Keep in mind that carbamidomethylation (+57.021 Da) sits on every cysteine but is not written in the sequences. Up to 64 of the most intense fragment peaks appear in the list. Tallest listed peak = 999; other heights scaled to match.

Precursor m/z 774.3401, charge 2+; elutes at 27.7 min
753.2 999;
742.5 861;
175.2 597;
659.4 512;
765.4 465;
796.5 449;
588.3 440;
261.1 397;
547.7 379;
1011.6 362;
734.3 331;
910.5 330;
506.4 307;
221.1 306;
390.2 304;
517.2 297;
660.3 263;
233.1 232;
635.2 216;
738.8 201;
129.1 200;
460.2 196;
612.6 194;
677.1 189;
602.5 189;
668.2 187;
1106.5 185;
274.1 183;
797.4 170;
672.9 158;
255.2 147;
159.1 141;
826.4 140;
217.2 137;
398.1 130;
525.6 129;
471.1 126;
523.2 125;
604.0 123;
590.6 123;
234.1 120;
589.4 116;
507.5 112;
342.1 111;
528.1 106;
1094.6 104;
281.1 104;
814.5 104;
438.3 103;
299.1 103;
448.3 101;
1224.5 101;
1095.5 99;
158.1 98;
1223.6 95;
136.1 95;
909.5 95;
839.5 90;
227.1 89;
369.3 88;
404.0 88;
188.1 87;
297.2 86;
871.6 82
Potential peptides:
* MEEM[+15.9949]TNHAAGWVR - 0.99
Modifications: oxidation on M4 | Precursor mass error: -0.0 ppm | Matched intensity: 45% | Bonds covered: 11 of 12 | Taxon: Mycolicibacterium smegmatis
Peak identities: 158.1 y1-NH3, 159.1 immonium W, 175.2 y1, 233.1 a2, 261.1 b2, 274.1 y2, 390.2 b3, 460.2 y3, 506.4 y9 2+, 517.2 y4, 588.3 y5, 589.4 y5 isotope, 659.4 y6, 660.3 y6 isotope, 734.3 b6-H2O, 765.4 precursor-H2O 2+, 796.5 y7, 797.4 y7 isotope, 910.5 y8, 1011.6 y9

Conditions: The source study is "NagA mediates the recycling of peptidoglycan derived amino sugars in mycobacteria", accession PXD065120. The sample was taken from Mycolicibacterium smegmatis. Conditions of this sample: material: whole cells; medium: Middlebrook 7H9; time: mid-exponential phase (OD600 0.8); genotype: wild type. Protease used: trypsin. Source instrument: Orbitrap Fusion. Fragment masses are of low resolution, good to about 0.5 m/z.